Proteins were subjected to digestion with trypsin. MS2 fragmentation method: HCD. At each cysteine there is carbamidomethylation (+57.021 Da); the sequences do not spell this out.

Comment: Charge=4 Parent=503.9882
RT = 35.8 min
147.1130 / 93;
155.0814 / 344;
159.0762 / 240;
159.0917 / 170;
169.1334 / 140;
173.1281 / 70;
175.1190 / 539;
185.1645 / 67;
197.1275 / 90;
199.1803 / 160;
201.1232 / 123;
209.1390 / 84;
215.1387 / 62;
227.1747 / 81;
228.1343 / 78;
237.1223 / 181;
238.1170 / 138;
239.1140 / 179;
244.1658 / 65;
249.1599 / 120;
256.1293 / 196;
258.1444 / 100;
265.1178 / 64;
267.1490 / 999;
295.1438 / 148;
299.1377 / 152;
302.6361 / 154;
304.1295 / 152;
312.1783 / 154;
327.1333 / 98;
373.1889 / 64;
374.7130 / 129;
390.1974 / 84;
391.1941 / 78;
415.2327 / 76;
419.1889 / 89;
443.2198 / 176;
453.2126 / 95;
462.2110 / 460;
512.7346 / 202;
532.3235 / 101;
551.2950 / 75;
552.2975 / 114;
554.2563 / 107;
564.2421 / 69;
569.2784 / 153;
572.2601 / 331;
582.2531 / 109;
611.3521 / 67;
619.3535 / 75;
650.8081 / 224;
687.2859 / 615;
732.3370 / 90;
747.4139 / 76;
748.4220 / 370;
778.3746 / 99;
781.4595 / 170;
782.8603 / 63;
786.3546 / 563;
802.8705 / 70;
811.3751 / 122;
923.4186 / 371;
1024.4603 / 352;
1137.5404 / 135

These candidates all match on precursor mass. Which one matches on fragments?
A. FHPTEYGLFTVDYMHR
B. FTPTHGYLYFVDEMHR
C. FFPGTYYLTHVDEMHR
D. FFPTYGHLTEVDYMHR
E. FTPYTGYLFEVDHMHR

C, namely FFPGTYYLTHVDEMHR.

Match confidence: 0.99
Ion assignments:
m/z 267.1490: a2
m/z 687.2859: y5
m/z 786.3546: y6
m/z 175.1190: y1
m/z 462.2110: y7(2+)
m/z 923.4186: y7
m/z 1024.4603: y8
m/z 155.0814: int(PG)
m/z 572.2601: y4
m/z 159.0762: int(GT)
m/z 650.8081: y10(2+)
m/z 512.7346: y8(2+)
m/z 256.1293: int(PGT)
m/z 237.1223: int(TY-CO)
m/z 239.1140: int(TH)
m/z 443.2198: y3
m/z 312.1783: y2
m/z 569.2784: y9(2+)
m/z 299.1377: int(YY-CO)
m/z 295.1438: b2
m/z 238.1170: int(PGT-H2O)
m/z 1137.5404: y9
m/z 811.3751: y13(2+)
m/z 582.2531: int(PGTYY)
m/z 327.1333: int(YY)
m/z 732.3370: y11(2+)
m/z 197.1275: int(LT-H2O)
m/z 419.1889: int(PGTY)
m/z 265.1178: int(TY)
m/z 782.8603: y12(2+)
m/z 215.1387: int(LT)